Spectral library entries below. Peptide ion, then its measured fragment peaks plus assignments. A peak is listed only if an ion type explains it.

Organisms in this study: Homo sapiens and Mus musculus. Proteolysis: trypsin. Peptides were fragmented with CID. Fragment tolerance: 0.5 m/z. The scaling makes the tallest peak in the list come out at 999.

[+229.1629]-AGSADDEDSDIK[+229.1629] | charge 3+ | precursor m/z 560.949
<pre>
(376.22 376) = y1
(377.26 87) = y1 M+1
(438.28 23) = b7^2+
(489.22 116) = y2
(490.23 40) = y2 M+1
(495.76 42) = b8^2+
(539.38 121) = b9^2+
(555.05 161) = precursor-H2O^3+
(588.08 91) = b10-H2O^2+ or b10-NH3^2+
(596.66 110) = b10^2+
(604.37 46) = y3
(605.43 17) = y3 M+1
(631.32 29) = b5
(644.53 97) = b11-H2O^2+
(653.56 999) = b11^2+
(746.26 24) = b6
(875.36 25) = b7
(1192.36 68) = b10
</pre>
Confidence in the match: confident

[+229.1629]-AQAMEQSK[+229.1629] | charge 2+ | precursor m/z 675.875
<pre>
(273.24 117) = a1
(301.32 557) = b1
(376.34 357) = y1
(401.43 200) = a2
(429.17 580) = b2
(463.26 550) = y2
(472.25 206) = a3
(500.20 352) = b3
(591.22 729) = y3
(631.29 536) = b4
(666.95 999) = precursor-H2O^2+
(720.59 470) = y4
(760.43 909) = b5
(851.34 421) = y5
(888.31 323) = b6
(922.32 719) = y6
(923.14 271) = y6 M+1
(975.38 148) = b7
(1033.48 274) = y7-NH3
(1050.58 360) = y7
(1051.60 121) = y7 M+1
</pre>
Confidence in the match: confident

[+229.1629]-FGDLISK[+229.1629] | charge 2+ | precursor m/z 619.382
<pre>
(376.07 133) = y1
(377.12 119) = b1
(463.18 242) = y2
(549.14 999) = b3
(550.26 174) = b3 M+1
(576.17 144) = y3
(610.37 366) = precursor-H2O^2+
(662.12 152) = b4
(689.34 792) = y4
(690.37 332) = y4 M+1
(775.34 179) = b5
(861.35 85) = y6
</pre>
Confidence in the match: confident

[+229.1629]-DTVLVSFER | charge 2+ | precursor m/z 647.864
<pre>
(345.26 354) = b1
(446.20 248) = b2
(521.28 133) = y4-NH3
(538.36 163) = y4
(545.18 450) = b3
(638.95 999) = precursor-H2O^2+
(658.30 610) = b4
(659.37 133) = b4 M+1
(750.35 235) = y6
(751.40 129) = y6 M+1
(757.40 723) = b5
(758.56 166) = b5 M+1
(849.48 198) = y7
(950.50 496) = y8
(973.44 223) = b7-H2O
(991.41 139) = b7
(1120.59 564) = b8
</pre>
Confidence in the match: confident